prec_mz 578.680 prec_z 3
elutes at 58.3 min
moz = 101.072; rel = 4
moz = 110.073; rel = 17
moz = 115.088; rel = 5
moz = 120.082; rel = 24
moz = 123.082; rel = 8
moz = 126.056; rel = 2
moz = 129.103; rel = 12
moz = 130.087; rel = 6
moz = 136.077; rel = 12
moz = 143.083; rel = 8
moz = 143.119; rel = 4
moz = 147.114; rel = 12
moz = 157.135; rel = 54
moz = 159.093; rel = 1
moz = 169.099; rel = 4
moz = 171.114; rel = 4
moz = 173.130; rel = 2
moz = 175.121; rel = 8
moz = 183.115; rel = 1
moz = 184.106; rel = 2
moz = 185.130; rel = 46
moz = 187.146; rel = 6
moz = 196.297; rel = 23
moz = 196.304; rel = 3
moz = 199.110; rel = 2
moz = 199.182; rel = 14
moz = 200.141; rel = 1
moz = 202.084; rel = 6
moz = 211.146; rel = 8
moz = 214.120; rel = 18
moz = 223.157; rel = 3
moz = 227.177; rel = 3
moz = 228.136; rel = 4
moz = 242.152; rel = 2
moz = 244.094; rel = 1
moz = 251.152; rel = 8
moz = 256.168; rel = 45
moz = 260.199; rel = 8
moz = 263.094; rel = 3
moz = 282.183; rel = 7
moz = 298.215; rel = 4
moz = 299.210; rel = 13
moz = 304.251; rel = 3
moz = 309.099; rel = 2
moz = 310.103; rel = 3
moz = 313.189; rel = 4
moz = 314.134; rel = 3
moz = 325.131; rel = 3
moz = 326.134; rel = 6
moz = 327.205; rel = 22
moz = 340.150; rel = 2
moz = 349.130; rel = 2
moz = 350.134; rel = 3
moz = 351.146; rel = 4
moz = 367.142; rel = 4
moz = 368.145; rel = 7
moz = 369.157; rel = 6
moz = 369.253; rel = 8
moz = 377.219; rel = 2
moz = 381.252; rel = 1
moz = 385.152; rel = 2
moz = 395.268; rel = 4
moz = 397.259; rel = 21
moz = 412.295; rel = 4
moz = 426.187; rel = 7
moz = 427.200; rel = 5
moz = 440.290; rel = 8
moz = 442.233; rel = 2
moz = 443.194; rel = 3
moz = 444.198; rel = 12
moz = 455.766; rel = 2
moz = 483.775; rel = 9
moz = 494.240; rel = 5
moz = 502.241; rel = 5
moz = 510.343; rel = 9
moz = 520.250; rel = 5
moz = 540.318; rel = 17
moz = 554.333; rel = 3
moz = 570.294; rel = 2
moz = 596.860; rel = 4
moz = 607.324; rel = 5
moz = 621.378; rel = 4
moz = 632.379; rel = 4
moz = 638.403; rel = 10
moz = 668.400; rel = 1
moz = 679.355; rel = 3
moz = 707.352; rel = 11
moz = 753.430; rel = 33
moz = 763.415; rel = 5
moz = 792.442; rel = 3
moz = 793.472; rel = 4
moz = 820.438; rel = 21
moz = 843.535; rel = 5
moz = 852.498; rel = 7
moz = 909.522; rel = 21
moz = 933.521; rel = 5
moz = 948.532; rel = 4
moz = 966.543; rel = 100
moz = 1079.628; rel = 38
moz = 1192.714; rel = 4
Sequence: SKLAAAILGGVDQIHIK (prob. 90%)
Modified residues: none; Chemical formula: C78H136N22O22; Explained intensity: 49%; Measured neutral mass: 1733.018 Da; Order taken from the database: S1-A5
Peak assignments: 966.543 [y9], 256.168 [internal LAA], 1079.628 [y10], 753.430 [y6], 327.205 [internal LAAA], 909.522 [y8], 397.259 [y3], 214.120 [internal AAA], 110.073 [Imm-H], 540.318 [y10^2], 147.114 [y1], 129.103 [y1-H2O], 638.403 [y5], 483.775 [y9^2], 510.343 [y4], 369.253 [internal AAIL], 260.199 [y2], 852.498 [y7], 130.087 [y1-NH3], 494.240 [internal DQIH], 596.860 [y11^2], 948.532 [y9-H2O], 621.378 [y5-NH3], 101.072 [Imm-Q], 1192.714 [y11], 298.215 [internal AIL], 632.379 [y12^2], 228.136 [internal LGG], 377.219 [y6^2], 199.110 [b2-NH3]

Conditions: Species of origin: Homo sapiens. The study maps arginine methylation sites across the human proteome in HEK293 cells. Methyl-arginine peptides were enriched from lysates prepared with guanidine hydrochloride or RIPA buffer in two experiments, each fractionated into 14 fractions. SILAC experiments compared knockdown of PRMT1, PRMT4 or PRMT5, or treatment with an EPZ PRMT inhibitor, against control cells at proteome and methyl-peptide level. The sample: strain: HEK293; material: cells; fraction: 02. The digest was prepared with trypsin. The peptide ions were fragmented by HCD.